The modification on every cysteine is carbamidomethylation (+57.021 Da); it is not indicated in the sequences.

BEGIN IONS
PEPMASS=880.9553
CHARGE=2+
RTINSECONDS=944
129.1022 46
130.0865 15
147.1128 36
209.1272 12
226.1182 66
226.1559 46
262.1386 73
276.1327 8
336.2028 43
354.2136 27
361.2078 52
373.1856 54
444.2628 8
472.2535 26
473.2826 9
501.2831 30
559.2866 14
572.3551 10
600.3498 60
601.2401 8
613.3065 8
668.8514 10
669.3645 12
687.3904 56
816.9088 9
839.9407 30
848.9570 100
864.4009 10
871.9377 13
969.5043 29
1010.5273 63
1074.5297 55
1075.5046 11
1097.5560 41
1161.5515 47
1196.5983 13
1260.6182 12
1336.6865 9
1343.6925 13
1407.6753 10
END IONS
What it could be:
#1 KPQFVSPGQM[+15.9949]GNIVDK (confidence 99%)
Formula: C77H125N21O24S; Mass error: +1.9 ppm; Taxon: Escherichia coli
Ions assigned: y1 (147.1128), y2 (262.1386), y3 (361.2078), y10 (1074.5297), y11 (1161.5515), y12 (1260.6182), y13 (1407.6753), y15++ (816.9088), b2 (226.1559), b3 (354.2136), b4 (501.2831), b5 (600.3498), b6 (687.3904), b9 (969.5043), y1-H2O (129.1022), y1-NH3 (130.0865), y10-CH4SO (1010.5273), y11-CH4SO (1097.5560), y13-CH4SO (1343.6925), b2-NH3 (209.1272), b3-H2O (336.2028), b6-H2O (669.3645), a5 (572.3551), p-CH4SO++ (848.9570), p-H2O++ (871.9377), int PQ (226.1182), int QF (276.1327), int PQF (373.1856), int PQFV (472.2535), int PQFVS (559.2866), int PGQM[+15.9949]GN (601.2401)

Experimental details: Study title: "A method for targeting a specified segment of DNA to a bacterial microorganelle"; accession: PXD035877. The sample derives from Escherichia coli. The sample: strain: JW0336 (Keio collection, lacI deletion); material: affinity-purified Pdu microcompartments; treatment: L-arabinose induction; dose: 0.4% L-arabinose; time: 1 h induction; medium: M9 minimal medium with 0.2% glucose; extract: SDS-PAGE gel band tryptic digest; method: nanoLC C18, solariX XR FT-ICR, HCD MS/MS. The sample was digested using trypsin. The spectra were recorded with HCD fragmentation.